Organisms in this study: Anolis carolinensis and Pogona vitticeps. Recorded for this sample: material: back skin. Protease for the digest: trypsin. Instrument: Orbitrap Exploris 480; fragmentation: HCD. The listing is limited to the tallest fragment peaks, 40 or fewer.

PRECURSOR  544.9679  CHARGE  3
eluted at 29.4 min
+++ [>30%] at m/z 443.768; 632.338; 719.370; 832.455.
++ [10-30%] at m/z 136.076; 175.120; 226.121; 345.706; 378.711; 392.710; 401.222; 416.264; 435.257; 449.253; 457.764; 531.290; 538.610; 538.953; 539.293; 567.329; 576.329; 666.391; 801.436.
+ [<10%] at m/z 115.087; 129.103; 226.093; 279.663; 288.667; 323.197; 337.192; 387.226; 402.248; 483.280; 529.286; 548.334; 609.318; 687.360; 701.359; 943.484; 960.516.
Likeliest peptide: YGRKAPQLSTDQLR (99%)
Elemental formula: C70H117N23O22
Monoisotopic mass: 1631.8744 Da
Bonds covered: 8 of 13
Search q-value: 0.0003
From protein: Alpha-fetoprotein-like (LOC110089918, A0A6J0V7Y0)
Position in protein: 438-451
Taxon: Pogona vitticeps
Neutral mass: 1631.882 Da
Residues the ladder does not order: Y1-A5, Q12-L13
Peak annotations:
| m/z | ion |
|---|---|
| 136.076 | imm. Y |
| 175.120 | y1 |
| 226.121 | int. PQ |
| 279.663 | b5-H2O^2+ |
| 288.667 | b5^2+ |
| 337.192 | b6^2+ |
| 392.710 | b7-NH3^2+ |
| 401.222 | b7^2+ |
| 416.264 | y3 |
| 449.253 | b8-NH3^2+ |
| 457.764 | b8^2+ |
| 529.286 | y9^2+ |
| 531.290 | y4 |
| 539.293 | parent-NH3^3+ |
| 548.334 | a5 |
| 576.329 | b5 |
| 609.318 | b11^2+ |
| 632.338 | y5 |
| 701.359 | y6-H2O |
| 719.370 | y6 |
| 801.436 | b7 |
| 832.455 | y7 |
| 943.484 | y8-NH3 |
| 960.516 | y8 |